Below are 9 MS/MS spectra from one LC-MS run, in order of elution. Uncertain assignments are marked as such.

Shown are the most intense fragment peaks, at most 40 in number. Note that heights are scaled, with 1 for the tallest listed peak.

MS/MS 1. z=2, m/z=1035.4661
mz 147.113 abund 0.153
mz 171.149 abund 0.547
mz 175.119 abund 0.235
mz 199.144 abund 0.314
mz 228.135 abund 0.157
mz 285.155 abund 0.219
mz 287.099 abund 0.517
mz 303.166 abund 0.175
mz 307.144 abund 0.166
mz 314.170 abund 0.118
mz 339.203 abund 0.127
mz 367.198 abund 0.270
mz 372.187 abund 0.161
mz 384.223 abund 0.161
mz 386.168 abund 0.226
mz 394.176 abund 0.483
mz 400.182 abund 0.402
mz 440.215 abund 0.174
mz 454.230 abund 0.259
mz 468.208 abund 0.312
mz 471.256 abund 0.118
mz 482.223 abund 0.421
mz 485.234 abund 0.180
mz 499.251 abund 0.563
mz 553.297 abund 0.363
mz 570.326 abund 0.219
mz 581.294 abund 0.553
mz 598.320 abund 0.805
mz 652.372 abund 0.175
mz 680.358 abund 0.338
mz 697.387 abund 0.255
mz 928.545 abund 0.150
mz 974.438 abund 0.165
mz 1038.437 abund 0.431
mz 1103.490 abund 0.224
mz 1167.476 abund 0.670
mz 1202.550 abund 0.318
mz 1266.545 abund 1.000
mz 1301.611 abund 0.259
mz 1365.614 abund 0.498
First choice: VVDGNLVVEC[Carbamidomethyl]TM[Dioxidation]NNVSC[Carbamidomethyl]K (40%)
Measured neutral mass: 2068.918 Da
Marked peaks: 147.113 y1 | 171.149 a2 | 199.144 b2 | 285.155 int(GNL) | 287.099 int(DGN) | 307.144 y2 | 314.170 b3 | 384.223 int(GNLV) | 386.168 int(VDGN) | 394.176 y3 | 400.182 int(DGNL) | 468.208 b5-17 | 485.234 b5 | 570.326 a6 | 581.294 b6-17 | 598.320 b6 | 680.358 b7-17 | 697.387 b7

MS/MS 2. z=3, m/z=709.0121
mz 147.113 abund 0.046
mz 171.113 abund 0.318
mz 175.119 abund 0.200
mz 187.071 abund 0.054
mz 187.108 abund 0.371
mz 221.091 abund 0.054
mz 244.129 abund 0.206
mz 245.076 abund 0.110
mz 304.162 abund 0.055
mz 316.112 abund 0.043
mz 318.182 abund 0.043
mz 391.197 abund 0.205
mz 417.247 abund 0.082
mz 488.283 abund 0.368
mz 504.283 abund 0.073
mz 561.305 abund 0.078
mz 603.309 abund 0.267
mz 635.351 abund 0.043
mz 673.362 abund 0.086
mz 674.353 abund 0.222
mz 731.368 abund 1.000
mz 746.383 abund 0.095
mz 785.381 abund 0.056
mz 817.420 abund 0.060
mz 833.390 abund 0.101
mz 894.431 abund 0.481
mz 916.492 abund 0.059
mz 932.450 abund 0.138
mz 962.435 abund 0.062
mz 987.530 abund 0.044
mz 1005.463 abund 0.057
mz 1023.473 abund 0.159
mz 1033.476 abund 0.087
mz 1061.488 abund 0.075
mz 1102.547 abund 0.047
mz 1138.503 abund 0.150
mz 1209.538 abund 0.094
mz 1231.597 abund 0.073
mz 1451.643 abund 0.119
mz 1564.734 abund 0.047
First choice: AVFGK[Carboxymethyl]IGGQADEYGADALER (75%)
Measured neutral mass: 2124.014 Da
Marked peaks: 171.113 b2 | 175.119 y1 | 187.071 int(AD) | 221.091 int(YG) | 244.129 int(GK[Carboxymethyl]) | 245.076 int(DE) | 304.162 y2 | 316.112 int(ADE) | 318.182 b3 | 391.197 int(FGK[Carboxymethyl]) | 417.247 y3 | 488.283 y4 | 504.283 int(FGK[Carboxymethyl]I) | 561.305 b5 | 603.309 y5 | 674.353 y6 | 731.368 y7 | 894.431 y8 | 916.492 b9 | 987.530 b10 | 1005.463 y9-18 | 1023.473 y9 | 1102.547 b11 | 1138.503 y10 | 1209.538 y11 | 1231.597 b12 | 1451.643 y14 | 1564.734 y15

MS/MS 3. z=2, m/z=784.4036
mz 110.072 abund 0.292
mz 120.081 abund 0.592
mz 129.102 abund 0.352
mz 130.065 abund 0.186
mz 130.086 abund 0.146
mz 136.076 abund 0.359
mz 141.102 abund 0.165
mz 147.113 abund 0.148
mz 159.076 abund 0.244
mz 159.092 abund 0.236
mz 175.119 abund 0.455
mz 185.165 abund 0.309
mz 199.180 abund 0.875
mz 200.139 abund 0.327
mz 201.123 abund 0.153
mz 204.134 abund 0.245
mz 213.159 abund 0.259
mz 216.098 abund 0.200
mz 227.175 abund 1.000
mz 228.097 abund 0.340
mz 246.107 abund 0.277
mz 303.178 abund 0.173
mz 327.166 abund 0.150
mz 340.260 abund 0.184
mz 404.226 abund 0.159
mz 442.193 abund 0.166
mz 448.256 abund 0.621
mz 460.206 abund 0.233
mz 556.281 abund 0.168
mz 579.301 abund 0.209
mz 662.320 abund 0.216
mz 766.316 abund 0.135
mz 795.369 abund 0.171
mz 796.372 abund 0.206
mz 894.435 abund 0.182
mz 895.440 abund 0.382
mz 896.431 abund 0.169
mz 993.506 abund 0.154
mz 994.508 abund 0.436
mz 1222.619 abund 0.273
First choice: TGSVDIVVTDMPFGK via the M+2 peak (99%)
Matched intensity: 46% | Measured neutral mass: 1566.793 Da (M+2 peak)
Marked peaks: 120.081 immonium F | 129.102 y1-18 | 130.086 y1-17 | 147.113 y1 | 159.076 b2 | 204.134 y2 | 228.097 b3-18 | 246.107 b3 | 327.166 b4-18 | 442.193 b5-18 | 448.256 y4 | 460.206 b5 | 579.301 y5 | 795.369 y7 | 796.372 y7 isotope | 894.435 y8 | 895.440 y8 isotope | 993.506 y9 | 994.508 y9 isotope

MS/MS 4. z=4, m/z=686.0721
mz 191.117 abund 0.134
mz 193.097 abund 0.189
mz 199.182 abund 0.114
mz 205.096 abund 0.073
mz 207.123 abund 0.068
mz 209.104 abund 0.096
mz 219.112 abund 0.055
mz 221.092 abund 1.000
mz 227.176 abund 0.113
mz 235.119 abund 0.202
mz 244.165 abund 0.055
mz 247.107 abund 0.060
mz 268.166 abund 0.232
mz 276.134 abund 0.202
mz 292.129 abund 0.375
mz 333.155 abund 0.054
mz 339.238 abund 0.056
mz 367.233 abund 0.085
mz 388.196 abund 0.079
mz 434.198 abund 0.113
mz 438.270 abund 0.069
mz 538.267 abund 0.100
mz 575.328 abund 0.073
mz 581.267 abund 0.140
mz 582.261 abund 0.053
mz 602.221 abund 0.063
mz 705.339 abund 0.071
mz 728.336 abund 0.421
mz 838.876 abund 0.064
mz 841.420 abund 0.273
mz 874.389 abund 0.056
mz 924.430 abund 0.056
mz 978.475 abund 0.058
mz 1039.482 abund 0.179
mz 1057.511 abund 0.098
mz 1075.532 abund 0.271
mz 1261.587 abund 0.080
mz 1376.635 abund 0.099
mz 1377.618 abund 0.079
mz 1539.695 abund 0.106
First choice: YGAFGMPAVVAHYDGEPHLFFGSDR via the M+1 peak (99%)
Matched intensity: 84% | Measured neutral mass: 2740.259 Da (M+1 peak)
Marked peaks: 191.117 int(AF-28) | 193.097 a2 | 205.096 int(FG) | 207.123 int(PH-28) | 209.104 int(AH) | 219.112 int(AF) | 221.092 b2 | 235.119 int(PH) | 268.166 int(PAV) | 276.134 int(GAF) | 292.129 b3 | 333.155 int(GAFG) | 367.233 int(PAVV) | 434.198 y4 | 438.270 int(PAVVA) | 538.267 y9^2+ | 575.328 int(PAVVAH) | 581.267 y5 | 705.339 y19^3+ | 728.336 y6 | 838.876 y14^2+ | 841.420 y7 | 874.389 y15^2+ | 978.475 y8 | 1057.511 y19^2+ | 1075.532 y9 | 1261.587 y11 | 1376.635 y12 | 1539.695 y13

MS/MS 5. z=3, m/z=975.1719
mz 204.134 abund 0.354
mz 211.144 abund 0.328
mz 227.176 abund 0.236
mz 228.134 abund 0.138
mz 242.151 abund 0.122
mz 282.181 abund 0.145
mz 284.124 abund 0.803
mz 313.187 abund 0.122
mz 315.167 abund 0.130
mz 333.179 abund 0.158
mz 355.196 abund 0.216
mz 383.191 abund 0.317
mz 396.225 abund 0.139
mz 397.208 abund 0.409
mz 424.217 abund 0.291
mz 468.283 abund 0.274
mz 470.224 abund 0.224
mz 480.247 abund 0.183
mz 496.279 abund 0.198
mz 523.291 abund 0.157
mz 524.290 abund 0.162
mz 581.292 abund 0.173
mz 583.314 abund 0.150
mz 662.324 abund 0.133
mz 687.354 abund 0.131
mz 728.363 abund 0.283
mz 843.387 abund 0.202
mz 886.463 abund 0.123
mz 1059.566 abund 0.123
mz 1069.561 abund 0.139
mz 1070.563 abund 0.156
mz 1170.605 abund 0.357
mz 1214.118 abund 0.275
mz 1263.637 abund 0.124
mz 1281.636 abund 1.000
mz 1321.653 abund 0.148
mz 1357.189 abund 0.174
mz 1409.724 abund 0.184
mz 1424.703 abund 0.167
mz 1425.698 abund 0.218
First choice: LPADVSPLNYGLC[Carbamidomethyl]LKPDLIDFTFEGK via the M+1 peak (99%)
Matched intensity: 74% | Measured neutral mass: 2922.494 Da (M+1 peak)
Marked peaks: 204.134 y2 | 211.144 b2 | 227.176 int(LI) | 228.134 int(LN) | 282.181 b3 | 284.124 int(PAD) | 315.167 y3-18 | 333.179 y3 | 383.191 int(PADV) | 397.208 b4 | 468.283 a5 | 470.224 y8-17^2+ | 480.247 y4 | 496.279 b5 | 581.292 y5 | 583.314 b6 | 728.363 y6 | 843.387 y7 | 1069.561 y9 | 1070.563 b10 | 1170.605 y20^2+ | 1214.118 y21^2+ | 1263.637 y22^2+ | 1281.636 y11 | 1409.724 y12

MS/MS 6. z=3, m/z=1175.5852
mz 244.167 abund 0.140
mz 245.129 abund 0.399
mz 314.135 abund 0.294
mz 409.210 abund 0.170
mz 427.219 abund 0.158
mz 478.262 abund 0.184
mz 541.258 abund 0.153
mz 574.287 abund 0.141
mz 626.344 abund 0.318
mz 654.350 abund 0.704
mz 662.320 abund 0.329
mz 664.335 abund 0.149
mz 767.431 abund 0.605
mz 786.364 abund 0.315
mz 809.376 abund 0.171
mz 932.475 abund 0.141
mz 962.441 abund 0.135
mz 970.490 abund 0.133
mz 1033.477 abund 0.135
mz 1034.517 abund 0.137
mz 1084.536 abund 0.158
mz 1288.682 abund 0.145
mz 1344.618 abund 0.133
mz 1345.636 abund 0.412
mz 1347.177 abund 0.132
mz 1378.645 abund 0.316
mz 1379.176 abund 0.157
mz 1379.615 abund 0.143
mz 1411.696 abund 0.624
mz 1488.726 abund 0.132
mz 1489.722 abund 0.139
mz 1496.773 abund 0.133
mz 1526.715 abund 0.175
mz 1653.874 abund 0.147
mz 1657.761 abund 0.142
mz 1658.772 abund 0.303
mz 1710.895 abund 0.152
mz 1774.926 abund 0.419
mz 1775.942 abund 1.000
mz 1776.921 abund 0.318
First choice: IPESINIPLGELM[Oxidation]EALQMDPTEFKEQYNQK via the M+3 peak (65%) / IPESINIPLGELM[Oxidation]EALQ[Deamidated]MDPTEFKEQYNQK via the M+2 peak (15%)
Either deamidation, or the instrument picked a heavier isotope.
Measured neutral mass: 3523.734 Da (M+3 peak)
Marked peaks under the best match: 314.135 int(PES) | 409.210 b4-18 | 427.219 b4 | 654.350 b6 | 767.431 b7 | 809.376 y6 | 1084.536 y8 | 1411.696 y11 | 1526.715 y12 | 1657.761 y13 | 1658.772 y13 isotope

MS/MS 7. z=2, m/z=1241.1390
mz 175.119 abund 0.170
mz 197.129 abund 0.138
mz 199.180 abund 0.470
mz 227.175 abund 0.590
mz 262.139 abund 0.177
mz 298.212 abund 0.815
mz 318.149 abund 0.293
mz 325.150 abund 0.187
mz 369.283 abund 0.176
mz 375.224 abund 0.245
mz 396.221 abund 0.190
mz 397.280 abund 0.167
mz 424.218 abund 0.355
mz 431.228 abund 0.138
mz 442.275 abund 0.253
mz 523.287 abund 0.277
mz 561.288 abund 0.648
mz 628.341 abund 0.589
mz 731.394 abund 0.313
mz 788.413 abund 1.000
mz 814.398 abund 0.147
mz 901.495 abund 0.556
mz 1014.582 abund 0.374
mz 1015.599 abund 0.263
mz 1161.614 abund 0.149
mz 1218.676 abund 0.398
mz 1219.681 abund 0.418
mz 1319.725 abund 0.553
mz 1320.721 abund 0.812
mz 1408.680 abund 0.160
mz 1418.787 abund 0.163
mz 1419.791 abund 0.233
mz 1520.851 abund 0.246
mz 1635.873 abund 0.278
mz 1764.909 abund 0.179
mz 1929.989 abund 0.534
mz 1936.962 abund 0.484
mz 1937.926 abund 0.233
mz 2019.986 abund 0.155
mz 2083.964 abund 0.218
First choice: LIAVM[Oxidation]GDEDTVTGFLLGGIGELDK via the M+2 peak (99%)
Matched intensity: 61% | Measured neutral mass: 2480.263 Da (M+2 peak)
Marked peaks: 199.180 a2 | 227.175 b2 | 262.139 y2 | 298.212 b3 | 318.149 int(AVM[Oxidation]) | 369.283 a4 | 375.224 y3 | 397.280 b4 | 561.288 y5 | 731.394 y7 | 788.413 y8 | 901.495 y9 | 1014.582 y10 | 1218.676 y12 | 1219.681 y12 isotope | 1319.725 y13 | 1320.721 y13 isotope | 1418.787 y14 | 1419.791 y14 isotope

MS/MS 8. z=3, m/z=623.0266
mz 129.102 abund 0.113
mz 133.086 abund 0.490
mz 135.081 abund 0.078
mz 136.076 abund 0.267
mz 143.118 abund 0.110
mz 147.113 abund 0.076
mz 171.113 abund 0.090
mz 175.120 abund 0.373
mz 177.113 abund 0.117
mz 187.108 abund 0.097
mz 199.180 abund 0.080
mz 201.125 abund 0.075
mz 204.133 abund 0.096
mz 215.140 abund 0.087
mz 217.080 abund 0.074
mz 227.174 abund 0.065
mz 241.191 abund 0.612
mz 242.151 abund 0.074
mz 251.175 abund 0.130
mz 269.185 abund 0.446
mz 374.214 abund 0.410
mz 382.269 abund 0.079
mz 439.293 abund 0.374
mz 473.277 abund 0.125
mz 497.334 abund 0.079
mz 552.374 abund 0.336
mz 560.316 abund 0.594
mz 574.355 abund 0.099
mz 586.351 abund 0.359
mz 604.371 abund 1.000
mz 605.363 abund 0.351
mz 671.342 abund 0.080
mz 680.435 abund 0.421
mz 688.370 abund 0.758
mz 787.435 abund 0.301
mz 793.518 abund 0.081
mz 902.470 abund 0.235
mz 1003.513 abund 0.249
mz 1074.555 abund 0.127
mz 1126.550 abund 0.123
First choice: [Acetyl]-LLLGLAGLATDVQSVAQR (85%)
Matched intensity: 65% | Measured neutral mass: 1866.058 Da
Marked peaks: 143.118 int(LG-28) | 171.113 int(LG) | 175.120 y1 | 187.108 int(SV) | 199.180 int(LL-28) | 217.080 int(TD) | 227.174 int(LL) | 241.191 a2 | 242.151 int(GLA) | 251.175 b2-18 | 269.185 b2 | 374.214 y3 | 382.269 b3 | 439.293 b4 | 473.277 y4 | 552.374 b5 | 560.316 y5 | 671.342 y6-17 | 680.435 b7 | 688.370 y6 | 787.435 y7 | 793.518 b8 | 902.470 y8 | 1003.513 y9 | 1074.555 y10

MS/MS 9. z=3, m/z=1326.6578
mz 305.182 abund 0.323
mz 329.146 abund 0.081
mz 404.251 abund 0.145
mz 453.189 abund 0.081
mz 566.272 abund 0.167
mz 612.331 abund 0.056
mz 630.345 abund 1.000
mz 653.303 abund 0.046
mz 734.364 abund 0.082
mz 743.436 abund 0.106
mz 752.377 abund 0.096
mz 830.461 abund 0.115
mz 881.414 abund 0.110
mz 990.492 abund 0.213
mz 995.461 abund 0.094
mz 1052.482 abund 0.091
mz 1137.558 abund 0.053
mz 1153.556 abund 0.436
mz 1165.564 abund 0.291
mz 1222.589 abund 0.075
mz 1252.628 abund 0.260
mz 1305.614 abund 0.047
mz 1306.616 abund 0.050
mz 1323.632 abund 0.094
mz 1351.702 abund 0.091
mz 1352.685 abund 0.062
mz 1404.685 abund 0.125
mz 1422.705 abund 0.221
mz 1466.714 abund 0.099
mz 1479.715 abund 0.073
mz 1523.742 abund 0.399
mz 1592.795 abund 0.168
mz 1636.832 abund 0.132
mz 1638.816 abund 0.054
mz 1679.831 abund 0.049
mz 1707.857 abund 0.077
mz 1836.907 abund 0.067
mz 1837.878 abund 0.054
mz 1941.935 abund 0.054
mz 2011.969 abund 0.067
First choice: HEWISVENGIGTVGISNFAQEALGDVVYC[Carbamidomethyl]SLPEVGTK via the M+2 peak (85%) / HEWISVENGIGTVGISN[Deamidated]FAQEALGDVVYC[Carbamidomethyl]SLPEVGTK via the M+1 peak (10%)
Either deamidation, or the instrument picked a heavier isotope.
Matched intensity: 95% | Measured neutral mass: 3976.952 Da (M+2 peak)
Marked peaks under the best match: 305.182 y3 | 329.146 int(AQE) | 404.251 y4 | 453.189 b3 | 566.272 b4 | 612.331 y6-18 | 630.345 y6 | 653.303 b5 | 734.364 b6-18 | 743.436 y7 | 752.377 b6 | 830.461 y8 | 881.414 b7 | 990.492 y9 | 995.461 b8 | 1052.482 b9 | 1153.556 y10 | 1165.564 b10 | 1222.589 b11 | 1252.628 y11 | 1305.614 b12-18 | 1306.616 b12-17 | 1323.632 b12 | 1351.702 y12 | 1404.685 b13-18 | 1422.705 b13 | 1466.714 y13 | 1479.715 b14 | 1523.742 y14 | 1592.795 b15 | 1636.832 y15 | 1679.831 b16 | 1707.857 y16 | 1836.907 y17 | 2011.969 b19

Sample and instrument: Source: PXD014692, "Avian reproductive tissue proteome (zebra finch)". In terms of species, the sample is from Taeniopygia guttata. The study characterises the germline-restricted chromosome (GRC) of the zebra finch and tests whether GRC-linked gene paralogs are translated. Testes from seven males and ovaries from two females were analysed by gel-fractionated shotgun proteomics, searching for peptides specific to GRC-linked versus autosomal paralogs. Protease: trypsin. Fragmentation: HCD; instrument: Q Exactive.